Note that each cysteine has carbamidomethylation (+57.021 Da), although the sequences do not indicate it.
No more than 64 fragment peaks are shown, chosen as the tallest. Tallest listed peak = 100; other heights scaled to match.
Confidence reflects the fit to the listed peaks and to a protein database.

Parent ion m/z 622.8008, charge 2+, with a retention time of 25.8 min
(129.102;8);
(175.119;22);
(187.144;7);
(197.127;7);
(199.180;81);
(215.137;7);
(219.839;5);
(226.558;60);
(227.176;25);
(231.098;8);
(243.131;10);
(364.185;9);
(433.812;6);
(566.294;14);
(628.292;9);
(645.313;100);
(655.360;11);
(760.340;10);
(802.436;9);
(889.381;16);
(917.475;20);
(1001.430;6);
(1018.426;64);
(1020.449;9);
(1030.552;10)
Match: IIEEDPNMQR
Match probability: 99%
PTMs: none; Chemical formula: C51H85N15O19S; Theoretical neutral mass: 1243.5867 Da; Neutral mass: 1243.587 Da; Order taken from the database: P6-Q9
Interpreted peaks:
175.12  y1
645.31  y5
760.34  y6
889.38  y7
1018.43  y8
227.18  b2
628.29  y5-NH3
199.18  a2
215.14  int IE-CO
243.13  int IE

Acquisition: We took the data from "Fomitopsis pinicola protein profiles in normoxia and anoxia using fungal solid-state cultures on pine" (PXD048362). The sample is from Fomitopsis pinicola. The proteins had been digested by trypsin. Which instrument? Orbitrap Exploris 480.